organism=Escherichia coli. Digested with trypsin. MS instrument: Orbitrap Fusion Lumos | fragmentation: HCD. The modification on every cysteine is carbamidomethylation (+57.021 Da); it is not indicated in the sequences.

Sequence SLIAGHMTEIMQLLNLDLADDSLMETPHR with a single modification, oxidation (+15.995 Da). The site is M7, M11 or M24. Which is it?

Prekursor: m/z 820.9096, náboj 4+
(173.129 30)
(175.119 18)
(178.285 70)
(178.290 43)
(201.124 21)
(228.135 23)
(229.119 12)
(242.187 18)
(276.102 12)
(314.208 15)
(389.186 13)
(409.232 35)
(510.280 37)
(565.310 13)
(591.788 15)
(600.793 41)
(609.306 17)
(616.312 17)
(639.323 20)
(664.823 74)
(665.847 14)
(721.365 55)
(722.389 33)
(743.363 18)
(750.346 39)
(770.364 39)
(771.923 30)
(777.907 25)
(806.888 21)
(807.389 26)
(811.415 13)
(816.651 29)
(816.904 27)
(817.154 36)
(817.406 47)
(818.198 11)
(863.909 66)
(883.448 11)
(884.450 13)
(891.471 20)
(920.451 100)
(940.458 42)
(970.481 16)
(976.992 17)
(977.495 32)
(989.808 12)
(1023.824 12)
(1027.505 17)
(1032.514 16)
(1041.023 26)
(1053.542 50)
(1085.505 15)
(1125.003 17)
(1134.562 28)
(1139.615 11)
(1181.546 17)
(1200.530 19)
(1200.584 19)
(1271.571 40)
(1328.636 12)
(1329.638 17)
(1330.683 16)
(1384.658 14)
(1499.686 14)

The assignment to M11 agrees with y19(3+) at 743.363, b8 at 811.415 and b10 at 1053.542, while the assignment to M7 does not. It is M11, and not M24, that fits b12(2+) at 664.823, y15(2+) at 863.909 and y16(2+) at 920.451. site: M11 | peptide: SLIAGHMTEIM[Oxidation]QLLNLDLADDSLMETPHR.

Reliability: 99%
Annotation:
* 173.13 = a2
* 175.12 = y1
* 201.12 = b2
* 228.14 = internal-LN
* 229.12 = internal-LD
* 276.10 = internal-M[Oxidation]Q
* 314.21 = b3
* 389.19 = internal-IM[Oxidation]Q
* 409.23 = y3
* 510.28 = y4
* 591.79 = b11-H2O(2+)
* 600.79 = b11(2+)
* 639.32 = y5
* 664.82 = b12(2+)
* 721.37 = b13(2+)
* 743.36 = y19(3+)
* 750.35 = y13(2+)
* 770.36 = y6
* 777.91 = b14(2+)
* 806.89 = y14(2+)
* 807.39 = y14(2+) isotope
* 811.42 = b8
* 816.65 = parent-NH3(4+)
* 816.90 = parent-NH3(4+) isotope
* 817.15 = parent-NH3(4+) 2nd isotope
* 817.41 = parent-NH3(4+) 3rd isotope
* 863.91 = y15(2+)
* 883.45 = y7
* 884.45 = y7 isotope
* 891.47 = b16(2+)
* 920.45 = y16(2+)
* 940.46 = b9
* 970.48 = y8
* 976.99 = y17(2+)
* 977.50 = y17(2+) isotope
* 989.81 = y26(3+)
* 1027.51 = y27(3+)
* 1053.54 = b10
* 1085.51 = y9
* 1200.53 = y10
* 1200.58 = b11
* 1271.57 = y11
* 1328.64 = b12
* 1329.64 = b12 isotope
* 1384.66 = y12
* 1499.69 = y13